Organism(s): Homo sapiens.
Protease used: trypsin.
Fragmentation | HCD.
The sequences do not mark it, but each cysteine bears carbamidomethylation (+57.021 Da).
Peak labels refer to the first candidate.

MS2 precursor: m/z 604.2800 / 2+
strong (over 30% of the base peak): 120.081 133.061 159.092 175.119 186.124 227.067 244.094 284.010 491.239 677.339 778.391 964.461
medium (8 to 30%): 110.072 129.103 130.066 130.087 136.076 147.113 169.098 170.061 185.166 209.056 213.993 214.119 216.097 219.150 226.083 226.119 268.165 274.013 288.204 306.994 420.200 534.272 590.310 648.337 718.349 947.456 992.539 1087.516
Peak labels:
* 175.119 = y1+
* 420.200 = y3+
* 491.239 = y4+
* 590.310 = y5+
* 677.339 = y6+
* 778.391 = y7+
* 964.461 = y8+
* 244.094 = b2+
* 226.083 = b2-H2O+
* 227.067 = b2-NH3+
* 216.097 = a2+
* 159.092 = W immonium
Proposed peptide: DQWTSVANMR [0.99]
Modifications: none
Theoretical neutral mass: 1206.5452 Da
Mass error: +0.2 ppm
Protein's organism: Homo sapiens
Order not fixed by the main ion series: D1-Q2, N8-M9